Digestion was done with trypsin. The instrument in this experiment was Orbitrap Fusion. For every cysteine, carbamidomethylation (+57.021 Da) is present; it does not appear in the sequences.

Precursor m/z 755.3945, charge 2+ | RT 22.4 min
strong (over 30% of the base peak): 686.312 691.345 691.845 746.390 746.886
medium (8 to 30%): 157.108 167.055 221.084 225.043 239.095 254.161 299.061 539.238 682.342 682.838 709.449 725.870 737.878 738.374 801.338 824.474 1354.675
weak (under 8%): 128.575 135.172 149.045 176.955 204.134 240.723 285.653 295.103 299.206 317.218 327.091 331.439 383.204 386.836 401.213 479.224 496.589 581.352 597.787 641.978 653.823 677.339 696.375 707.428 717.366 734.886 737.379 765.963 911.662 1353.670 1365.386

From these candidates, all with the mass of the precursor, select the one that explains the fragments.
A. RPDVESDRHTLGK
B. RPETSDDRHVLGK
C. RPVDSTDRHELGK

Answer B: RPETSDDRHVLGK.

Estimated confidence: 99%
Ion assignments:
204.13	y2
254.16	b2
299.21	y3-18
317.22	y3
383.20	b3
479.22	b8^2
539.24	b9-17^2
653.82	b11^2
677.34	y12^2
682.34	b12^2
686.31	b6
709.45	y6
746.39	p-18^2
746.89	p-17^2
801.34	b7
824.47	y7
1353.67	y12
1354.68	y12+i